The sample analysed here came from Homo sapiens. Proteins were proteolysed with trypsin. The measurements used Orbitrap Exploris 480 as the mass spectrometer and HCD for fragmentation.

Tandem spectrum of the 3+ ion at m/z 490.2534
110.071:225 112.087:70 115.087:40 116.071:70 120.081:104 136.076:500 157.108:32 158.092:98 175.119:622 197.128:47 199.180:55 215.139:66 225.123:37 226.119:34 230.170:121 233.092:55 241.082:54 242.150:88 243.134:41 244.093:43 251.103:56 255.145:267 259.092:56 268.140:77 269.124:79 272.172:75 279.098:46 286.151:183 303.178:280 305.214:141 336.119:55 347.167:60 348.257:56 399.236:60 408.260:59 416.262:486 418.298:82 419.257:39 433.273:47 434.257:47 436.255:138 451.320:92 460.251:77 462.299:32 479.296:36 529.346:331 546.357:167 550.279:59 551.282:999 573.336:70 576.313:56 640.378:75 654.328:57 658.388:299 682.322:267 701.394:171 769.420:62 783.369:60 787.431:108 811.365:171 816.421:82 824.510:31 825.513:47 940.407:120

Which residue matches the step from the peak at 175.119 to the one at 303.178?
That is a gap of 128.059, so it matches glutamine (Q) (residue mass 128.059).

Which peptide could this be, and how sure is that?
[TMTpro]-MDMEEIIQR
Estimated confidence: 0.99
Other candidates: none in contention

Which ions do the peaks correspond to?
112.09,imm R-NH3
157.11,y1-H2O
158.09,y1-NH3
175.12,y1
215.14,internal EI-CO
225.12,internal EI-H2O
241.08,internal EE-H2O
242.15,internal IQ
243.13,internal EI
259.09,internal EE
286.15,y2-NH3
303.18,y2
305.21,whole tag
399.24,y3-NH3
408.26,a1
416.26,y3
436.26,b1
529.35,y4
551.28,b2
640.38,y5-H2O
654.33,a3
658.39,y5
682.32,b3
769.42,y6-H2O
783.37,a4
787.43,y6
811.37,b4
940.41,b5

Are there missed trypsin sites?
The peptide contains none.

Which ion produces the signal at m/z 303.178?
The identity of the m/z 303.178 peak is y2: the last 2 residues (QR), charge 1+.

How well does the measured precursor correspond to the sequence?
The mass error is -0.2 ppm, as the calculated m/z is 490.2535.

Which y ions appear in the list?
y1, y2, y3, y4, y5 and y6.